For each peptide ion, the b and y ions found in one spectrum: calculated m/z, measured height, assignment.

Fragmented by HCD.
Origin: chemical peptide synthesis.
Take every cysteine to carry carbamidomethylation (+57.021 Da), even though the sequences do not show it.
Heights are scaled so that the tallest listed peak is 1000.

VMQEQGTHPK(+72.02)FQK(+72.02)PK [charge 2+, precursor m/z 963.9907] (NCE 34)
147.11 / 113 [y1]
231.12 / 70 [b2]
244.17 / 901 [y2]
359.17 / 172 [b3]
444.28 / 163 [y3]
488.22 / 81 [b4]
572.34 / 82 [y4]
719.41 / 85 [y5]
911.40 / 283 [b8]
1016.58 / 1000 [y7]
1153.64 / 142 [y8]
1311.71 / 206 [y10]
1355.64 / 235 [b11]
1483.70 / 186 [b12]
1568.81 / 137 [y12]
1683.82 / 237 [b13]

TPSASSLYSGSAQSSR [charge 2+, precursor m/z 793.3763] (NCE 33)
175.12 / 1000 [y1]
199.11 / 191 [b2]
286.14 / 306 [b3]
357.18 / 100 [b4]
444.21 / 85 [b5]
531.24 / 225 [b6]
548.28 / 120 [y5]
942.43 / 97 [y9]

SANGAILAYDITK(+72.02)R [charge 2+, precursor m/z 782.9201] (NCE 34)
175.12 / 1000 [y1]
401.18 / 28 [b5]
589.37 / 49 [y4]
704.39 / 47 [y5]
861.45 / 34 [b9]
867.46 / 41 [y6]
938.49 / 67 [y7]
1051.58 / 110 [y8]
1164.66 / 54 [y9]
1292.72 / 275 [y11]
1390.72 / 80 [b13]